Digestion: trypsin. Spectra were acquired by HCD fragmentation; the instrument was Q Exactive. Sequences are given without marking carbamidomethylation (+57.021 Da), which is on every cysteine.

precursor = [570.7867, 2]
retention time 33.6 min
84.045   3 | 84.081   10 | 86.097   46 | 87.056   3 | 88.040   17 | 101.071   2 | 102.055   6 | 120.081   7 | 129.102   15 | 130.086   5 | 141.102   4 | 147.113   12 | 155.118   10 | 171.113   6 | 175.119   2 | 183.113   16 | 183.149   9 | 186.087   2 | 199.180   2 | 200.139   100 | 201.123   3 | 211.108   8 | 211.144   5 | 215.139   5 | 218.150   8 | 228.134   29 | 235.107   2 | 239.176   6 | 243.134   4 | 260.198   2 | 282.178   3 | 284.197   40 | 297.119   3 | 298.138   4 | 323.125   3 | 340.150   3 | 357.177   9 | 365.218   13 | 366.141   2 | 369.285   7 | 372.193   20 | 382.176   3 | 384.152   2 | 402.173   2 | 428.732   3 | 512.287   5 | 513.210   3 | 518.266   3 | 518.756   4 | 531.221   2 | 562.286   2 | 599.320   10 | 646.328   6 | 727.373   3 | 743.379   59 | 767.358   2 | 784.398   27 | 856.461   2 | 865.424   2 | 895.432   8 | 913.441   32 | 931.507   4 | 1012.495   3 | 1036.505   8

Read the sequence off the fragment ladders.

For the precursor at m/z 570.7867 in charge state 2+, the neutral mass is 1139.559 Da.

y ions in order from the C-terminus, measured from water plus a proton (19.018):
y1 147.113: +128.095 = K
y2 218.150: +71.037 = A
y3 365.218: +147.068 = F
y4 512.287: +147.069 = F
y5 599.320: +87.033 = S
y6 727.373: +128.053 = Q
y7 784.398: +57.025 = G
y8 913.441: +129.043 = E
End of the y ladder to MH+: 227.13 = possibly A + R, or L/I + N, or Q + V (order not shown)

b ladder, read from the N-terminal end, beginning with a proton (1.007):
b2 228.134: +227.127 = possibly A + R, or L/I + N, or Q + V (order not shown)
b3 357.177: +129.043 = E

Combined: [227.127]EGQSFFAK. These steps give only the mass of each gap.

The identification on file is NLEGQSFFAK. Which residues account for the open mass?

Gap 227.127 -> NL (227.127)
Calculated mass 1139.561 Da; observed 1139.559 Da.

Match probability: 99%
Assignments:
147.113 y1 +K
218.150 y2 +A
365.218 y3 +F
512.287 y4 +F
599.320 y5 +S
727.373 y6 +Q
784.398 y7 +G
913.441 y8 +E
228.134 b2 +NL
357.177 b3 +E
129.102 y1-H2O
130.086 y1-NH3
201.123 y2-NH3
895.432 y8-H2O
211.108 b2-NH3
340.150 b3-NH3
87.056 a1
200.139 a2
186.087 int. GQ
215.139 int. LE-CO
235.107 int. SF
243.134 int. LE
382.176 int. SFF
84.045 Imm-E-H2O
84.081 Imm-K-NH3
86.097 Imm-L/I
101.071 Imm-Q
102.055 Imm-E
120.081 Imm-F